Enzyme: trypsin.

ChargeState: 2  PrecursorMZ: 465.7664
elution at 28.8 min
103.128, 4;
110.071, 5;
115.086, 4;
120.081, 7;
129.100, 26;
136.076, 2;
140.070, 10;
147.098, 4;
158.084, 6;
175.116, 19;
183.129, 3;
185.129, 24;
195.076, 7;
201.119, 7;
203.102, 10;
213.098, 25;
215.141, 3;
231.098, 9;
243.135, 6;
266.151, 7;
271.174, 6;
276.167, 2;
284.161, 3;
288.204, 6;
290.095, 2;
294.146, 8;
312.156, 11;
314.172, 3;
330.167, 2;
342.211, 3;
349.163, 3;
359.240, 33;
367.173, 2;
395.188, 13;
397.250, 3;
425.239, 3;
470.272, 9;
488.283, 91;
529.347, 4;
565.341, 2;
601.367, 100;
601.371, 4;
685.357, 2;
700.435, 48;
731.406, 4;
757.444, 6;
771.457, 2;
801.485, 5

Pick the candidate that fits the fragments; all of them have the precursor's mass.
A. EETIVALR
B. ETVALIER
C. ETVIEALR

Result: C, ETVIEALR. Matches (b and y ions) = 4 for A, 6 for B and 9 for C.

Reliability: high, 99%
Ion assignments:
y1	175.116
int AL	185.129
a2	203.102
b2	231.098
int IE	243.135
y2-NH3	271.174
y2	288.204
b3-H2O	312.156
int IEA	314.172
b3	330.167
y3-NH3	342.211
y3	359.240
b4-H2O	425.239
y4-H2O	470.272
y4	488.283
y5	601.367
y6	700.435
y7	801.485